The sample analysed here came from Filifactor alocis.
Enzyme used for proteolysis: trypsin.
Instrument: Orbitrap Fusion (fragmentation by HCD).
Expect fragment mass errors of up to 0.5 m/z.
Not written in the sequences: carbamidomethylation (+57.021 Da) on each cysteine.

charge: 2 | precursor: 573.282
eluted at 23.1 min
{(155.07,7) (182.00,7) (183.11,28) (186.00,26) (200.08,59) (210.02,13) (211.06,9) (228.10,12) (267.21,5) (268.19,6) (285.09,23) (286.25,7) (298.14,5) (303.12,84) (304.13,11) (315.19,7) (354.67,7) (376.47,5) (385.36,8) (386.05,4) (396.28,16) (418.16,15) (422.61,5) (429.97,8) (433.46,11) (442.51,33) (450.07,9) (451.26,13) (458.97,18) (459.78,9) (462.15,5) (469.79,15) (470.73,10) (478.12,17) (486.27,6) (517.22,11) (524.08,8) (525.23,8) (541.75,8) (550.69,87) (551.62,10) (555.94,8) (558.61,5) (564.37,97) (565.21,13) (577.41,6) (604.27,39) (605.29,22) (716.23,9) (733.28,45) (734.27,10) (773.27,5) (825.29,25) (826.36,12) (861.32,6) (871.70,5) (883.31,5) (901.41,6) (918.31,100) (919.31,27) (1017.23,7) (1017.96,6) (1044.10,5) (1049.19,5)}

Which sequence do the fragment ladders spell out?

Neutral precursor mass: 1144.549 Da, from m/z 573.282 at charge 2+.

y-ion series, C-terminus onward, starting at 19.018 (water plus a proton):
y2 303.12: +284.10 = a gap that may be F + H, or H + M(+15.99), or K/Q + R (this step gives no order)
y3 418.16: +115.04 = D
y4 517.22: +99.06 = V
y5 604.27: +87.05 = S
y6 733.28: +129.01 = E
y7 861.32: +128.04 = K/Q
y8 918.31: +56.99 = G
Going from the last y ion to the whole peptide (MH+): 227.25 = a gap that may be A + R, or K/Q + V, or L/I + N (this step gives no order)

The b series goes from the N-terminus, and its starting value is a proton (1.007):
b2 228.10: +227.09 = a gap that may be A + R, or K/Q + V, or L/I + N (this step gives no order)
b3 285.09: +56.99 = G

From these steps alone: {227.09}G(K/Q)ESVD{284.10}.

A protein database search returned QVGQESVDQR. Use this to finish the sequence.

QV weighs 227.127, for the gap of 227.09.
QR weighs 284.160, for the gap of 284.10.
Calculated mass 1144.547 Da; observed 1144.549 Da.

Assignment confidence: near certain
Explained peaks: 200.08 (a2), 210.02 (b2-H2O), 228.10 (b2), 267.21 (b3-H2O), 268.19 (b3-NH3), 285.09 (b3), 303.12 (y2), 396.28 (b4-NH3), 418.16 (y3), 517.22 (y4), 525.23 (b5-NH3), 564.37 (precursor-H2O++), 604.27 (y5), 716.23 (y6-NH3), 733.28 (y6), 734.27 (y6 isotope), 825.29 (b8-H2O), 826.36 (b8-H2O isotope), 861.32 (y7), 901.41 (y8-NH3), 918.31 (y8), 919.31 (y8 isotope)